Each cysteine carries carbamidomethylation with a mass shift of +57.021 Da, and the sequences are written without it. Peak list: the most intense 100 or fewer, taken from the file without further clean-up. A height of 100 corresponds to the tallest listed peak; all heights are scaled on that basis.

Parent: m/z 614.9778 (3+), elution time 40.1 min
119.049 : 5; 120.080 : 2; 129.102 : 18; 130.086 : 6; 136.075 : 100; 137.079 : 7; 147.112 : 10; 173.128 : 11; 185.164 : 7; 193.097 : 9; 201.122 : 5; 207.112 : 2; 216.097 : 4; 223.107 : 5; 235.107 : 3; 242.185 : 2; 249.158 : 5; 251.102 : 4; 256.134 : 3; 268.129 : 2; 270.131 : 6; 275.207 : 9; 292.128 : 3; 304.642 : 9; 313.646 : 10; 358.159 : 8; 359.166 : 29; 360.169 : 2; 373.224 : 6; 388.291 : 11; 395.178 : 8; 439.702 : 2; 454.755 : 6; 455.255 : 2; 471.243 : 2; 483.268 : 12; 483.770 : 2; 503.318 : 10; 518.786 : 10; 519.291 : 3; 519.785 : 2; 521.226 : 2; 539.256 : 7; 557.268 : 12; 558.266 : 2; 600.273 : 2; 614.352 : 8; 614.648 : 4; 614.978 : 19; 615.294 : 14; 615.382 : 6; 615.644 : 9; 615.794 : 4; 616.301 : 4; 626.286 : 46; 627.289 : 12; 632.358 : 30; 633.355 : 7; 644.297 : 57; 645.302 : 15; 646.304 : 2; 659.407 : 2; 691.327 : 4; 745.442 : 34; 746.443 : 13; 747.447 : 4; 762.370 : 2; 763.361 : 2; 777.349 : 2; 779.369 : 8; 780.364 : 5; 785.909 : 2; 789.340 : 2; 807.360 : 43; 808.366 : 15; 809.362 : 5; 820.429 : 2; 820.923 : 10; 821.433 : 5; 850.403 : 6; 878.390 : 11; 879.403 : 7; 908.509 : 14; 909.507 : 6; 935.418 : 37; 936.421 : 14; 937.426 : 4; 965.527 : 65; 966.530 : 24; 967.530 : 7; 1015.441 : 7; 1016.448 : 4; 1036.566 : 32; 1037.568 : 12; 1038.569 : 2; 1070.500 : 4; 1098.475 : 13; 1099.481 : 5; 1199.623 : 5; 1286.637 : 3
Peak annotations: 129.102 is y1-H2O, 130.086 is y1-NH3, 136.075 is Y immonium, 137.079 is Y immonium isotope, 147.112 is y1, 207.112 is internal-YA-CO, 223.107 is internal-SY-CO, 235.107 is internal-YA, 242.185 is internal-LK, 251.102 is internal-SY, 270.131 is b5-H2O²⁺, 275.207 is y2, 292.128 is internal-YAG, 313.646 is b6-H2O²⁺, 358.159 is internal-IED, 359.166 is b3, 360.169 is b3 isotope, 373.224 is y6²⁺, 388.291 is y3, 395.178 is b7-H2O²⁺, 439.702 is b8²⁺, 454.755 is y7²⁺, 455.255 is y7²⁺ isotope, 471.243 is internal-IEDL, 483.268 is y8²⁺, 483.770 is y8²⁺ isotope, 503.318 is y4, 518.786 is y9²⁺, 519.291 is y9²⁺ isotope, 521.226 is internal-YIED, 539.256 is b5-H2O, 557.268 is b5, 558.266 is b5 isotope, 614.978 is parent³⁺, 616.301 is a6, 626.286 is b6-H2O, 627.289 is b6-H2O isotope, 632.358 is y5, 644.297 is b6, 645.302 is b6 isotope, 646.304 is b6 2nd isotope, 745.442 is y6, 746.443 is y6 isotope, 747.447 is y6 2nd isotope, 779.369 is a7, 807.360 is b7, 808.366 is b7 isotope, 809.362 is b7 2nd isotope, 850.403 is a8, 878.390 is b8, 908.509 is y7, 909.507 is y7 isotope, 935.418 is b9, 936.421 is b9 isotope, 937.426 is b9 2nd isotope, 965.527 is y8, 966.530 is y8 isotope, 967.530 is y8 2nd isotope, 1036.566 is y9, 1037.568 is y9 isotope, 1038.569 is y9 2nd isotope, 1098.475 is b10, 1099.481 is b10 isotope, 1199.623 is y10
Proposed peptide: RSDPTSYAGYIEDLKK
Estimated confidence: 0.99
Next best: none
Mods: none
Elemental formula: C81H127N21O28
Theoretical neutral mass: 1841.9159 Da
Error: -2.4 ppm
Intensity explained: 83%
Species: Homo sapiens
Observed mass: 1841.912 Da
Residues whose order the peaks leave open: R1-D3, P4-T5

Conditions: Sample organism: Homo sapiens. Peptides were fragmented with HCD.